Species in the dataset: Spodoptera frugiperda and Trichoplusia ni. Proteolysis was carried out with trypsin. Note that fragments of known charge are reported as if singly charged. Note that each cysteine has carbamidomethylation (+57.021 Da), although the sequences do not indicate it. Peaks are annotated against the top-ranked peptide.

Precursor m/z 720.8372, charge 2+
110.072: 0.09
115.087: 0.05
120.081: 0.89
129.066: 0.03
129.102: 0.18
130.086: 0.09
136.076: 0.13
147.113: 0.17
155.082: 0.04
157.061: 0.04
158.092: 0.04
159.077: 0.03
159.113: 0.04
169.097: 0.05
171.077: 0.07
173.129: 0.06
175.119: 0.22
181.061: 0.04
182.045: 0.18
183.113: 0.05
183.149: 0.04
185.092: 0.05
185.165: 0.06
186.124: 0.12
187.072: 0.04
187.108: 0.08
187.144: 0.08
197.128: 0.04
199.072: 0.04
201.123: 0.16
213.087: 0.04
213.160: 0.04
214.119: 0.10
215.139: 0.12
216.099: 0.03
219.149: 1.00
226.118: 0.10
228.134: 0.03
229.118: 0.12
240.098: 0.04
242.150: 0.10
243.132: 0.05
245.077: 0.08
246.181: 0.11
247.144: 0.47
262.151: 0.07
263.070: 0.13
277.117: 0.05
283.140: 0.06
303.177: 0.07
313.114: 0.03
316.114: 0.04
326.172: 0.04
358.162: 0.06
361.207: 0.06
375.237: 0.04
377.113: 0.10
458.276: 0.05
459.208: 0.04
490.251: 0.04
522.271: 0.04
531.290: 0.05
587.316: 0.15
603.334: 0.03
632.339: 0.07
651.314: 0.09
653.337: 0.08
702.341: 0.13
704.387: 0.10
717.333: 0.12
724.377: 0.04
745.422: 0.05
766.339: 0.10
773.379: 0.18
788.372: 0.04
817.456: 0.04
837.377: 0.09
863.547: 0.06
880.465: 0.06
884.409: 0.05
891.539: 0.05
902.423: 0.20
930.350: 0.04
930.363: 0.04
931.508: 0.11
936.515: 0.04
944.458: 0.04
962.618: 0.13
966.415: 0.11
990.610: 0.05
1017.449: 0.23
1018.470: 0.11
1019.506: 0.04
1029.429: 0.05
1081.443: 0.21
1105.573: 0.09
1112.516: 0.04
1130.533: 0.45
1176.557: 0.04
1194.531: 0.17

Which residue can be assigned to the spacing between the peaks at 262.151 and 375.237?
The residue matching the gap of 113.086 is leucine or isoleucine (L/I), residue mass 113.084.

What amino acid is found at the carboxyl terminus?
Arginine, i.e. R.

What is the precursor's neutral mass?
Taking the proton mass 1.00728 off the m/z and then multiplying by 2 gives 1439.660 Da.

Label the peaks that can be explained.
y1: 175.119
y2: 262.151
y3: 375.237
y4: 522.271
y5: 651.314
y6: 766.339
y7: 837.377
y8: 966.415
y9: 1081.443
y10: 1194.531
b2: 247.144
y1-NH3: 158.092
y4-CH4SO: 458.276
y5-CH4SO: 587.316
y6-CH4SO: 702.341
y7-CH4SO: 773.379
y8-CH4SO: 902.423
y9-CH4SO: 1017.449
y10-CH4SO: 1130.533
a2: 219.149
int DEA: 316.114
int LDE: 358.162
imm. F: 120.081

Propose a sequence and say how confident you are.
  FVLDEADEM[Oxidation]LSR (confident, 99%)

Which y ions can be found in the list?
y1, y2, y3, y4, y5, y6, y7, y8, y9 and y10.

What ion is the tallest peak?
The signal at m/z 219.149 corresponds to a2, namely the first 2 residues (FV), charge 1+, minus CO.

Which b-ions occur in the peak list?
b2.

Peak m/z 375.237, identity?
The ion at m/z 375.237 is y3, corresponding to the last 3 residues (LSR), charge 1+.